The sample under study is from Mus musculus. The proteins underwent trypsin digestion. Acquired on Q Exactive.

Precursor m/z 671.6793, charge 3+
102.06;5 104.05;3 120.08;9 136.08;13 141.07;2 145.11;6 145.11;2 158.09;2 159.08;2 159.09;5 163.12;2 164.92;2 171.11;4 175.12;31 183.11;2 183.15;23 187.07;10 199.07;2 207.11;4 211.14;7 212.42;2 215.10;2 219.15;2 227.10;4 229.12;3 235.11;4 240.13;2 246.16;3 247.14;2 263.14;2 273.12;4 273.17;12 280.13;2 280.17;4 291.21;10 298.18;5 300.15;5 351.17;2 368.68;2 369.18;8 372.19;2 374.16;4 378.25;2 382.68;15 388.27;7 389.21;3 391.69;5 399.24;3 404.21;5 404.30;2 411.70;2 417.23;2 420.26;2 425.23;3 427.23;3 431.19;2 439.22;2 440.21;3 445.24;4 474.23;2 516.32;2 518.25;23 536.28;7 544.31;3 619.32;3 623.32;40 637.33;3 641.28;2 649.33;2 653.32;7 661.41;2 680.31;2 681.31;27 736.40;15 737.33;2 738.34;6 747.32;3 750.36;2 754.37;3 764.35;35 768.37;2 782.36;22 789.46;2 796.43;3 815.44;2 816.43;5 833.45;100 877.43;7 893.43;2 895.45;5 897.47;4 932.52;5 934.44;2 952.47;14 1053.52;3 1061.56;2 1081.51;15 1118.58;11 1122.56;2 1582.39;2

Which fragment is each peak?
E immonium = 102.06, M immonium = 104.05, F immonium = 120.08, Y immonium = 136.08, tag ion = 145.11, y1-NH3 = 158.09, internal GE-CO = 159.08, internal IG = 171.11, y1 = 175.12, internal PI-CO = 183.15, internal GE = 187.07, internal SF-CO = 207.11, internal PI = 211.14, internal VD = 215.10, internal FV-CO = 219.15, internal EV = 229.12, internal SF = 235.11, internal FV = 247.14, y2-NH3 = 273.12, b1 = 273.17, internal PIS-H2O = 280.17, internal PIS = 298.18, internal IGE = 300.15, y3-NH3 = 372.19, y3 = 389.21, b2 = 404.21, y7^2 = 417.23, internal PISF = 445.24, b3 = 518.25, y4 = 536.28, internal PISFV = 544.31, y5 = 623.32, a4 = 653.32, b4 = 681.31, y6 = 736.40, a5 = 754.37, b5-H2O = 764.35, b5 = 782.36, y7-H2O = 815.44, y7-NH3 = 816.43, y7 = 833.45, b6-H2O = 877.43, b6 = 895.45, y8 = 932.52, b7 = 952.47, a8 = 1053.52, y9 = 1061.56, b8 = 1081.51, y10 = 1118.58

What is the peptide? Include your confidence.
[iTRAQ4plex]-QMNYTIGEVPISFVDR
How sure: 0.99

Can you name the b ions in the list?
b1, b2, b3, b4, b5, b6, b7 and b8.

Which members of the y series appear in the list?
y1, y3, y4, y5, y6, y7, y8, y9 and y10.

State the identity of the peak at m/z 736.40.
The ion at m/z 736.40 is y6, corresponding to the last 6 residues (ISFVDR), charge 1+.

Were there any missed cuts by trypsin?
No, none.